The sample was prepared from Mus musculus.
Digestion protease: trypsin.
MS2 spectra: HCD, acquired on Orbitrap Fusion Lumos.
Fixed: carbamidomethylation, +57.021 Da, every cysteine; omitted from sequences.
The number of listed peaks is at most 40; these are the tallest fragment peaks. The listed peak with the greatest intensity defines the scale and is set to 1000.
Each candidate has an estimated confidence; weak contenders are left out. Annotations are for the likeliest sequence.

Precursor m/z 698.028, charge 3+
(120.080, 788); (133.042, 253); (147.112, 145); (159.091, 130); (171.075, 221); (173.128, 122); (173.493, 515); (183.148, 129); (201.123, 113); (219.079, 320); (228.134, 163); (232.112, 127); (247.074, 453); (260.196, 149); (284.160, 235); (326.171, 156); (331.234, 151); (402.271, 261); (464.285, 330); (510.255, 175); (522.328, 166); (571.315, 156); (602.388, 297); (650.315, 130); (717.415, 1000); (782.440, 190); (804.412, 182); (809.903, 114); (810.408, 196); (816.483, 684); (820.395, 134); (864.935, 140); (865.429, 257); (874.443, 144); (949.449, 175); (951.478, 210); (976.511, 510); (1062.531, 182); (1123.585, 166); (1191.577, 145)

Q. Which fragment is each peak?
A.
m/z 147.112: y(1)
m/z 260.196: y(2)
m/z 331.234: y(3)
m/z 402.271: y(4)
m/z 602.388: y(6)
m/z 717.415: y(7)
m/z 816.483: y(8)
m/z 976.511: y(9)
m/z 1123.585: y(10)
m/z 201.123: b(2)
m/z 284.160: b(3)-18
m/z 951.478: b(10)-18
m/z 173.128: a(2)
m/z 326.171: int PLD
m/z 510.255: int PSPLD
m/z 120.080: immonium F
m/z 133.042: immonium C(cam)

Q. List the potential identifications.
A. LSTPSPLDGTFCVDSIAALK
Conf.: firm

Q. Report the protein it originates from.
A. Three-prime repair exonuclease 1 (Trex1, Q91XB0), residues 141 to 160.

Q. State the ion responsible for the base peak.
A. That peak, m/z 717.415, is y(7): the last 7 residues (DSIAALK), charge 1+.